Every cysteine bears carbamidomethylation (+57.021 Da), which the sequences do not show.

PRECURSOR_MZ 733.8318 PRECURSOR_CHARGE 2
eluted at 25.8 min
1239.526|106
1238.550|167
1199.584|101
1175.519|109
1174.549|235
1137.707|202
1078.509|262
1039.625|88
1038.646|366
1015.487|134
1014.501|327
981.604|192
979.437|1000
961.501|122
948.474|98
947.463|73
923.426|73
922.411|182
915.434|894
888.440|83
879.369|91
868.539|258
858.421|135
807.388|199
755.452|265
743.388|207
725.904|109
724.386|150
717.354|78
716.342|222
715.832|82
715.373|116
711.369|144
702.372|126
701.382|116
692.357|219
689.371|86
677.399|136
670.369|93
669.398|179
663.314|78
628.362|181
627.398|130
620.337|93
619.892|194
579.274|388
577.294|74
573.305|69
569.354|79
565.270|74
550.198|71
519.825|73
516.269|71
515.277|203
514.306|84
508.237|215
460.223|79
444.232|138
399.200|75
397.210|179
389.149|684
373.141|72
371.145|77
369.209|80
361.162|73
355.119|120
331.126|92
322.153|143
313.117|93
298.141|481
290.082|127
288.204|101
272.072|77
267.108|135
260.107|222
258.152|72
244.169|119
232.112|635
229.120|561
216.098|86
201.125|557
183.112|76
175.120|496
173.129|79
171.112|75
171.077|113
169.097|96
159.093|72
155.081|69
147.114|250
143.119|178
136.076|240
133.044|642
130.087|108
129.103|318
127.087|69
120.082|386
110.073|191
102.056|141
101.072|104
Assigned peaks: 175.120 [y1], 322.153 [y2], 508.237 [y3], 579.274 [y4], 692.357 [y5], 807.388 [y6], 922.411 [y7], 979.437 [y8], 1078.509 [y9], 1238.550 [y10], 229.120 [b2], 389.149 [b3], 515.277 [y4-CH4SO], 628.362 [y5-CH4SO], 743.388 [y6-CH4SO], 858.421 [y7-CH4SO], 915.434 [y8-CH4SO], 1014.501 [y9-CH4SO], 371.145 [b3-H2O], 201.125 [a2], 102.056 [imm(E)], 133.044 [imm(C(cam))], 159.093 [imm(W)]
Ranking: {"VECVGDDIAWM(+15.99)R": "very strong"}
Elemental formula: C61H95N17O21S2 | Calculated mass: 1465.6330 Da | Share of listed intensity explained: 43% | From protein: Phosphoenolpyruvate carboxykinase [GTP], mitochondrial (PCK2, Q16822) | Residues: 323-334 | Protein's organism: Homo sapiens | Order not fixed by the main ion series: V1-E2

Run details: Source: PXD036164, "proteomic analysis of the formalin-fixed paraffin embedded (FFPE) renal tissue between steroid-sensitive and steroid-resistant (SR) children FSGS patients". Sample origin: Homo sapiens. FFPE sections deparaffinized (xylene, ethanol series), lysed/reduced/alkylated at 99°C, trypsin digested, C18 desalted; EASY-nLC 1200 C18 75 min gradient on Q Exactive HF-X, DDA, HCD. Conditions of this sample: material: kidney biopsy, formalin-fixed paraffin-embedded; clinical group: focal segmental glomerulosclerosis (children). The proteins were cleaved with trypsin. Method used for fragmentation: HCD.